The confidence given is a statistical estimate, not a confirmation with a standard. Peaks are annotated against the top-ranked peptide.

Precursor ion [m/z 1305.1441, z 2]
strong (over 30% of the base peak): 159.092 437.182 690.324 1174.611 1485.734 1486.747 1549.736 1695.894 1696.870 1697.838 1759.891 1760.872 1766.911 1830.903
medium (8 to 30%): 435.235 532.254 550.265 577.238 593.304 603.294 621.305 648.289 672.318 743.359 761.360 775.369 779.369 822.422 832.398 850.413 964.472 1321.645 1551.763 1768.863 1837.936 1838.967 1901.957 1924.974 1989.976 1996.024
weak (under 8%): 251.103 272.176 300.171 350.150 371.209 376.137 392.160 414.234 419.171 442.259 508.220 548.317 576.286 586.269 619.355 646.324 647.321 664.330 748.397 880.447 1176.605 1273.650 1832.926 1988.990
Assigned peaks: [(435.235, "y3"), (548.317, "y4"), (619.355, "y5"), (748.397, "y6"), (964.472, "y8"), (1174.611, "y10"), (1321.645, "y11"), (1549.736, "y13"), (775.369, "y13++"), (1759.891, "y15"), (880.447, "y15++"), (1830.903, "y16"), (1901.957, "y17"), (1988.990, "y18"), (251.103, "b2"), (437.182, "b3"), (550.265, "b4"), (621.305, "b5"), (779.369, "b7"), (850.413, "b8"), (1485.734, "y13-CH4SO"), (1766.911, "y16-CH4SO"), (1924.974, "y18-CH4SO"), (1996.024, "y19-CH4SO"), (419.171, "b3-H2O"), (532.254, "b4-H2O"), (603.294, "b5-H2O"), (690.324, "b6-H2O"), (761.360, "b7-H2O"), (832.398, "b8-H2O"), (593.304, "a5"), (272.176, "internal-WL-CO"), (300.171, "internal-WL"), (350.150, "internal-YW"), (371.209, "internal-WLA"), (376.137, "internal-PMM(ox)"), (586.269, "internal-PLPMM(ox)"), (159.092, "Imm-W"), (1486.747, "y13-CH4SO isotope")]
Peptide call: SYWLASAAPLPMM(ox)PLSEEAIRPY
Estimated confidence: probable, 85%
Other possibilities: SYWLASAAPLPM(ox)MPLSEEAIRPY (outside chance, 10%)
Molecular formula: C120H181N27O34S2
Precursor error: +1.2 ppm
Explained intensity: 62%
Bonds covered: 15 of 22
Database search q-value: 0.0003
Source protein: Collagen alpha-4(IV) chain (COL4A4, P53420)
Protein's organism: Homo sapiens
Specificity: one end was not made by the enzyme
Order taken from the database: S1-Y2, P9-L10, P11-M12, P14-L15, S16-E17, R21-Y23

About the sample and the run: Organism: Homo sapiens. Proteins were subjected to digestion with trypsin.